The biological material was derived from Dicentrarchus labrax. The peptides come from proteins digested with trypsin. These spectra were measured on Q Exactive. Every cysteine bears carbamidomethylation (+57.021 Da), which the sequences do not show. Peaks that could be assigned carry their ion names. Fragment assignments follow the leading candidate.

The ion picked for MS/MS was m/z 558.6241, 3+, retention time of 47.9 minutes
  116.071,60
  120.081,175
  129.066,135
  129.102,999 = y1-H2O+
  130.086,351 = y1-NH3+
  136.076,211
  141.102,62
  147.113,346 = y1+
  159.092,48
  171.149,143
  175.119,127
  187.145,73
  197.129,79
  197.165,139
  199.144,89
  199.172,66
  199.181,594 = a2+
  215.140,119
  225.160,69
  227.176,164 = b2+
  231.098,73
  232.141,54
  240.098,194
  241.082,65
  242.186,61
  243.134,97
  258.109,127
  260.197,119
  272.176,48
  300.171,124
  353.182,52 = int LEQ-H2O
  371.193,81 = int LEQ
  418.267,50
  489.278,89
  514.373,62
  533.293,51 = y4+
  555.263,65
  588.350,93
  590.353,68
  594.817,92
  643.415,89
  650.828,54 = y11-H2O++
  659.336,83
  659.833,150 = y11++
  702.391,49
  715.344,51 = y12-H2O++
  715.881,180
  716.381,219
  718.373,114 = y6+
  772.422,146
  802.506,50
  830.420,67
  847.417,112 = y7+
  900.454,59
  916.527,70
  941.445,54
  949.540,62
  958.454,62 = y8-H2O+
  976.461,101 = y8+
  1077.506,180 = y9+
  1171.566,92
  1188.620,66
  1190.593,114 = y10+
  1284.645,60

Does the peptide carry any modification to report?
No reportable modification.

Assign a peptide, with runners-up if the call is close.
LLEQLTEEGQEKEK
Conf.: 99%

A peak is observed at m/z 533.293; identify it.
It is y4+ at m/z 533.293: the last 4 residues (EKEK), charge 1+.